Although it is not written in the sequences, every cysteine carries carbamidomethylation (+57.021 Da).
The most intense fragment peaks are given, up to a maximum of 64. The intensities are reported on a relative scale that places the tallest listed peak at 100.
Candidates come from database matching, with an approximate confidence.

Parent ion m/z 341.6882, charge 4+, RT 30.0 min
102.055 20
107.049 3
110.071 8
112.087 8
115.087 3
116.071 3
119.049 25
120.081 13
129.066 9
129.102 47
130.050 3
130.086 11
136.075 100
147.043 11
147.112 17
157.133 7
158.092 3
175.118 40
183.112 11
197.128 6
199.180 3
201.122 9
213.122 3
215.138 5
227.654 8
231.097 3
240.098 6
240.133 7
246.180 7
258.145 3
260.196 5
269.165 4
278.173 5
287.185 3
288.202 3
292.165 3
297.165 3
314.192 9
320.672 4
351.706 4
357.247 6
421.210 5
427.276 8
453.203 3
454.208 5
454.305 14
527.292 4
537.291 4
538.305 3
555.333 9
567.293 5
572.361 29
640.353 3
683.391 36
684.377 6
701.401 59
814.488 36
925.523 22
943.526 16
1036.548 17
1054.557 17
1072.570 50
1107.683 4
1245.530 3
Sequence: YKEELEQLRR (99%)
Formula: C59H98N18O19
Calculated monoisotopic mass: 1362.7256 Da
Precursor error: -1.4 ppm
Explained intensity: 62%
Cleavages seen: 6 of 9
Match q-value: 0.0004
From protein: Chaperone protein ClpB (clpB, A0AA87TF51)
Location: 475-484
Order not fixed by the main ion series: Y1-K2, Q7-R9
Fragment matches: imm E (102.06), imm R-NH3 (112.09), imm Y (136.08), y1-NH3 (158.09), y1 (175.12), int. KE-H2O (240.13), int. KE (258.15), y4-NH3²⁺ (278.17), b2 (292.17), y2-NH3 (314.19), b3 (421.21), y3-NH3 (427.28), int. EQLR (527.29), y4-NH3 (555.33), y4 (572.36), y5-H2O (683.39), y5-NH3 (684.38), y5 (701.40), y6 (814.49), y7-H2O (925.52), y7 (943.53), y8-H2O (1054.56), y8 (1072.57)

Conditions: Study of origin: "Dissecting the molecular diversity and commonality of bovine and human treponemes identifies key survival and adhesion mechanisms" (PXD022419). Experimental condition: material: cell pellet. The peptides come from proteins digested with trypsin. The data come from Q Exactive.